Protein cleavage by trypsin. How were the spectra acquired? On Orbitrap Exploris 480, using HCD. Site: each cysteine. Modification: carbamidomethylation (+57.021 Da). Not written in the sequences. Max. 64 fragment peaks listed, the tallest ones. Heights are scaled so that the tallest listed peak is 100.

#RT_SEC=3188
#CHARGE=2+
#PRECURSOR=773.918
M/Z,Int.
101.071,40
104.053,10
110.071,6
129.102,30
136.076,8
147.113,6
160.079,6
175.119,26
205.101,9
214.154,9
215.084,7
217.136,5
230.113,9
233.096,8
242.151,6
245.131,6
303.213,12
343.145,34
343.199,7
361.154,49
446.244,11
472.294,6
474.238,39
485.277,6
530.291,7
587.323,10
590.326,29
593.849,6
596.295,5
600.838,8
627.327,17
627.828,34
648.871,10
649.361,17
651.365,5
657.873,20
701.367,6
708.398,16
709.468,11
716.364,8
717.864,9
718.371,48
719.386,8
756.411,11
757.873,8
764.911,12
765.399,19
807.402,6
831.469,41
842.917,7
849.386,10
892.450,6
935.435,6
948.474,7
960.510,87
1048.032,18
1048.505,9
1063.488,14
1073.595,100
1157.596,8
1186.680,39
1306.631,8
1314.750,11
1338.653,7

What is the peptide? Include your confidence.
MTQIIELQGTEKR
Confidence: 99%

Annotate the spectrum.
- y1+, 175.119
- y2+, 303.213
- y5+, 590.326
- y7+, 831.469
- y8+, 960.510
- y9+, 1073.595
- y10+, 1186.680
- y10++, 593.849
- y11+, 1314.750
- y11++, 657.873
- y12++, 708.398
- b2+, 233.096
- b3+, 361.154
- b4+, 474.238
- b5+, 587.323
- b6+, 716.364
- y11-H2O++, 648.871
- y11-NH3++, 649.361
- b2-H2O+, 215.084
- b3-H2O+, 343.145
- a2+, 205.101
- a4+, 446.244
- parent-H2O++, 764.911
- parent-NH3++, 765.399
- int. QI-CO, 214.154
- int. TQ, 230.113
- int. QI, 242.151
- int. TQI, 343.199
- Imm-Q, 101.071
- Imm-M, 104.053

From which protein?
N-acetyltransferase domain-containing protein (DWZ95_03735, A0A415AQH1, Bacteroides intestinalis), residues 1 to 13; number of other genes with the same peptide: 1.

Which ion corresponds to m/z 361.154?
The peak at m/z 361.154 is b3+: the first 3 residues (MTQ), charge 1+.

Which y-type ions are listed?
y1, y2, y5, y7, y8, y9, y10, y11 and y12.

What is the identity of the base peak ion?
m/z 1073.595, ion y9+, the last 9 residues (IELQGTEKR), charge 1+.